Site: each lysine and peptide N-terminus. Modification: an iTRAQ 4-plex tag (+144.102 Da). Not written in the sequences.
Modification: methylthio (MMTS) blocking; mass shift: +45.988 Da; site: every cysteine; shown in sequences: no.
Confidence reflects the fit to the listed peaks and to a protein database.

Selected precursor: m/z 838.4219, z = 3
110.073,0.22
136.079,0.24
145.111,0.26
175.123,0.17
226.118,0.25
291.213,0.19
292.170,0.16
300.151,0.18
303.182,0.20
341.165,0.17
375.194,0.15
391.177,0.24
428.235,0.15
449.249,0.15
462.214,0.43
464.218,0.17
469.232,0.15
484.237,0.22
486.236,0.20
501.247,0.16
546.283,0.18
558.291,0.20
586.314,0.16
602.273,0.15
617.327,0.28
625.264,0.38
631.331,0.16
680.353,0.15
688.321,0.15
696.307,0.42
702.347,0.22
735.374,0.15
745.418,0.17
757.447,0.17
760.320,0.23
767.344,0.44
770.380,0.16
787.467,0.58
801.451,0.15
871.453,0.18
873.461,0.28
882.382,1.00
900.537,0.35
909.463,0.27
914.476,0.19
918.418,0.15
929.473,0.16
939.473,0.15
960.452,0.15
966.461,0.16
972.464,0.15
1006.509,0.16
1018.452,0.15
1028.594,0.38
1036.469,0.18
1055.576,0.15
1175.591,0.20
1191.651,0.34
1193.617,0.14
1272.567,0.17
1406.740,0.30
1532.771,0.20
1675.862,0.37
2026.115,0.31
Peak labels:
882.382,b7+
787.467,y7+
767.344,b6+
462.214,b3+
696.307,b5+
625.264,b4+
1028.594,y9+
900.537,y8+
1191.651,y10+
1406.740,y12+
909.463,y16++
391.177,b2+
300.151,GIE internal
Interpretation: MDAYAADPQSQYQLGIELLSR (99%)
Chemical formula: C107[13C]3H173N28[15N]O36S | Monoisotopic mass: 2512.2390 Da | Error: +1.9 ppm | Matched intensity: 36% | Protein's organism: Acidithiobacillus ferrooxidans | Neutral mass: 2512.244 Da | Order taken from the database: M1-D2, P8-Q9, S10-Q11, G15-R21

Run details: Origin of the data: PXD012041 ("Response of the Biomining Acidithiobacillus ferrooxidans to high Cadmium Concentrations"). The sample was taken from Acidithiobacillus ferrooxidans ATCC 53993. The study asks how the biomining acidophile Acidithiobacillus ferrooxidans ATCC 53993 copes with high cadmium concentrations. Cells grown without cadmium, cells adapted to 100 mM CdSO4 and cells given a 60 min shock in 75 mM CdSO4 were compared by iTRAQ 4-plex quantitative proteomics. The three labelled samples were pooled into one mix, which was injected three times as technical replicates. Recorded for this sample: strain: ATCC 53993; material: cells; itraq mix: control (114), adapted to 100 mM CdSO4 (115), 60 min shock in 75 mM CdSO4 (116). Cleavage enzyme: trypsin. MS/MS acquired on TripleTOF 5600.